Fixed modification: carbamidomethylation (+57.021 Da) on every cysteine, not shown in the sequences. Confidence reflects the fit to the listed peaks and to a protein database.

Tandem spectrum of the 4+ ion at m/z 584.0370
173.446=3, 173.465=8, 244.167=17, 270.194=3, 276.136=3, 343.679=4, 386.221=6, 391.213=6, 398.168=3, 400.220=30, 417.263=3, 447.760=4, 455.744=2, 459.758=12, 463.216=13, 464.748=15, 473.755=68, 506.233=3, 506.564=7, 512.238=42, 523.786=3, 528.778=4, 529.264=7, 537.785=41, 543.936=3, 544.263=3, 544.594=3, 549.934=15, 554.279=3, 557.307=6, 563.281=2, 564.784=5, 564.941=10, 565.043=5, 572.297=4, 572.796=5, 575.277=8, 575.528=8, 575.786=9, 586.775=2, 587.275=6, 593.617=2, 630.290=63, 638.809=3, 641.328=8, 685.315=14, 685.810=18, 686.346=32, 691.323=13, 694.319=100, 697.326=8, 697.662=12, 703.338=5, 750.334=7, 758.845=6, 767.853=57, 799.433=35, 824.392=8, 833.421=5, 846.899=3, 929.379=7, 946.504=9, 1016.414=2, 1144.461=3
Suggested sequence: LRESAELFQSDEMRPANDPK
Confidence: 99%
Mods: none
Monoisotopic mass: 2332.1118 Da
Precursor error: +3.1 ppm
Explained intensity: 82%
Protein: N-acetylated alpha-linked acidic dipeptidase-like 2 (Naaladl2, A0A0N4SUJ3)
Organism: Mus musculus
Precursor neutral mass: 2332.119 Da
Annotated peaks:
mz,ion
694.32,y12 2+
473.76,b8 2+
630.29,y11 2+
767.85,y13 2+
512.24,y13 3+
537.79,b9 2+
799.43,b7
686.35,b6
400.22,b7 2+
685.81,y12-NH3 2+
244.17,y2
549.93,y14 3+
464.75,b8-H2O 2+
685.32,y12-H2O 2+
463.22,y12 3+
697.66,b18 3+ isotope
564.94,b14 3+
946.50,b8
641.33,y6
824.39,y14 2+
697.33,b18 3+
529.26,y9 2+
758.85,y13-H2O 2+
391.21,b7-H2O 2+
557.31,b5
572.80,b10-H2O 2+ isotope
703.34,b12 2+
572.30,b10-H2O 2+
343.68,b6 2+
528.78,b9-H2O 2+
398.17,internal-PAND
638.81,b11 2+
270.19,b2
276.14,internal-FQ
586.78,y10 2+

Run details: Species: Mus musculus. Conditions of this sample: run type: fraction series; strain: C57BL/6; material: cerebellum; extract: synaptosome fraction; treatment: DSSO cross-linking; fraction: SCX fraction 19. Peptides were generated by digestion with trypsin. Spectra were recorded on LTQ Orbitrap Elite using CID fragmentation.